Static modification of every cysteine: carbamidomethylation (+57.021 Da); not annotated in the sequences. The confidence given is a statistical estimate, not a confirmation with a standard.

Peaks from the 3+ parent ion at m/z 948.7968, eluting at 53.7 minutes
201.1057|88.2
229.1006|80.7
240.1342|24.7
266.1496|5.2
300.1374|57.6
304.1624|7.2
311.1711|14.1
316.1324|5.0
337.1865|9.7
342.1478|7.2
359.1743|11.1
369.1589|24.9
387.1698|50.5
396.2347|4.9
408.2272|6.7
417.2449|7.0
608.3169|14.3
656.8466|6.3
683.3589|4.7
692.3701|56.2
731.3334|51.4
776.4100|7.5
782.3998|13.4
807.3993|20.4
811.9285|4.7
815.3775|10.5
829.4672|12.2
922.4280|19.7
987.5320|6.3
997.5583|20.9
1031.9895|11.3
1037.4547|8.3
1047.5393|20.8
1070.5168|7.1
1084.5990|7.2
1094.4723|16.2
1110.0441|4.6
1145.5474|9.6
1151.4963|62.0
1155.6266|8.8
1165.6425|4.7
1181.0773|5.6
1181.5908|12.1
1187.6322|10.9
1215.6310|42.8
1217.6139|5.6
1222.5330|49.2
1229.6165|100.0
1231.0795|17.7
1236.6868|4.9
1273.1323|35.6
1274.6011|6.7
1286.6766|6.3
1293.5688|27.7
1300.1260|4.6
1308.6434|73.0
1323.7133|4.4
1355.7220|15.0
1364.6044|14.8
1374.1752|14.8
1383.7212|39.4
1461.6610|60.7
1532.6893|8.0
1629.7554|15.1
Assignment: PMASPAARPPAPAPAPAAAGGDDDFQIER - 90%
Modifications: none
Calculated monoisotopic mass: 2843.3661 Da
Precursor error: +0.9 ppm
Explained intensity: 89%
Bond coverage: 22 of 28
Observed mass: 2843.369 Da
Order not fixed by the main ion series: P9-A11, P12-A13, F25-Q26, E28-R29
Peaks accounted for: 304.1624 [y2] | 417.2449 [y3] | 692.3701 [y5] | 807.3993 [y6] | 922.4280 [y7] | 1037.4547 [y8] | 1094.4723 [y9] | 1151.4963 [y10] | 1222.5330 [y11] | 1293.5688 [y12] | 1364.6044 [y13] | 1461.6610 [y14] | 731.3334 [y14++] | 1532.6893 [y15] | 1629.7554 [y16] | 815.3775 [y16++] | 1031.9895 [y21++] | 1110.0441 [y22++] | 1181.0773 [y24++] | 1229.6165 [y25++] | 1273.1323 [y26++] | 1308.6434 [y27++] | 1374.1752 [y28++] | 229.1006 [b2] | 300.1374 [b3] | 387.1698 [b4] | 782.3998 [b8] | 1047.5393 [b11] | 1215.6310 [b13] | 608.3169 [b13++] | 656.8466 [b14++] | 1383.7212 [b15] | 776.4100 [b17++] | 811.9285 [b18++] | 1300.1260 [y27-NH3++] | 369.1589 [b4-H2O] | 683.3589 [b15-H2O++] | 201.1057 [a2] | 359.1743 [a4] | 1187.6322 [a13] | 1355.7220 [a15] | 240.1342 [internal PAA] | 266.1496 [internal PPA] | 311.1711 [internal APAA] | 337.1865 [internal PAPA] | 396.2347 [internal PAAR] | 408.2272 [internal PAPAA]

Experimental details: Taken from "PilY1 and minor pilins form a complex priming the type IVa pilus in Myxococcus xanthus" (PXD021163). Organism: Myxococcus xanthus DK 1622. Recorded for this sample: strain: DK1622 derivative. The proteins had been digested by trypsin. The instrument in this experiment was Q Exactive.